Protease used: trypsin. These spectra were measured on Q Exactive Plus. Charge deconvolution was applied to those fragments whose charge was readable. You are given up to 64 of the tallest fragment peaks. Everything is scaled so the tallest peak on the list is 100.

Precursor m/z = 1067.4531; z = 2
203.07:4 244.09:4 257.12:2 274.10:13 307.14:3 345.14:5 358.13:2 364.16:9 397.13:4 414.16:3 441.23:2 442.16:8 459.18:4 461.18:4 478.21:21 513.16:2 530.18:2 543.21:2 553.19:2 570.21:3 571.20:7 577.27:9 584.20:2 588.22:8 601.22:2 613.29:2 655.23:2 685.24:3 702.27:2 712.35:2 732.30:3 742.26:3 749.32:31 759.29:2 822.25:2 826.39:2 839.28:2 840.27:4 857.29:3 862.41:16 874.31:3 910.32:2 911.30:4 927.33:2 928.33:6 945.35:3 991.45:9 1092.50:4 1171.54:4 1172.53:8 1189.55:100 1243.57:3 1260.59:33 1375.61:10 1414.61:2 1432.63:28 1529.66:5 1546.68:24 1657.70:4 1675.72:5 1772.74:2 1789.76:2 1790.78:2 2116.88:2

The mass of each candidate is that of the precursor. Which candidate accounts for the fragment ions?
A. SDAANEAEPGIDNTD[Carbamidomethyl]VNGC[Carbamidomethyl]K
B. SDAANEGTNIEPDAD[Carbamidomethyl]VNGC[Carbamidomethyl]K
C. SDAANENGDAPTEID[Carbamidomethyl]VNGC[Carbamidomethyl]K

The peptide is SDAANENGDAPTEID[Carbamidomethyl]VNGC[Carbamidomethyl]K (C). Counting the matched b and y ions gives 13 for A, 13 for B and 24 for C.

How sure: good
Annotation:
1189.55,y10+
1260.59,y11+
749.32,y6+
1432.63,y13+
1546.68,y14+
478.21,y4+
862.41,y7+
274.10,b3+
1375.61,y12+
577.27,y5+
991.45,y8+
364.16,y3+
1172.53,y10-NH3+
588.22,b6+
442.16,b5-NH3+
571.20,b6-NH3+
928.33,b10-NH3+
345.14,b4+
1529.66,y14-NH3+
1675.72,y15+
1092.50,y9+
244.09,internal-NE
461.18,y4-NH3+
1657.70,y15-H2O+
459.18,b5+
203.07,b2+
1171.54,y10-H2O+
945.35,b10+
685.24,b7-NH3+
857.29,b9-NH3+
1243.57,y11-NH3+
874.31,b9+
742.26,b8-NH3+
570.21,b6-H2O+
307.14,y2+
1789.76,y16+
927.33,b10-H2O+
712.35,internal-PTEID[Carbamidomethyl]V
358.13,internal-NEN
702.27,b7+
1414.61,y13-H2O+
759.29,b8+
1772.74,y16-NH3+
257.12,internal-AAN
441.23,internal-PTEI